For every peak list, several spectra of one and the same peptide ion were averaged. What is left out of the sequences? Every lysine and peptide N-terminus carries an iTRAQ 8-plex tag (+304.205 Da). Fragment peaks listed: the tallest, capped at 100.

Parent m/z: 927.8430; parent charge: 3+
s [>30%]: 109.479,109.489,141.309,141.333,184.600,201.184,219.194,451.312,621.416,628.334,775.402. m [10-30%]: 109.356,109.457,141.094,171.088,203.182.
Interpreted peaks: {"y1 +K": 451.312, "y3 +GL": 621.416, "b3 +HAD": 628.334, "b4 +F": 775.402}
Assignment: HADFPGSNNGTGLFQTIVGLK - tentative, 60%

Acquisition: The sample comes from Arabidopsis thaliana. Fragmentation mode: HCD.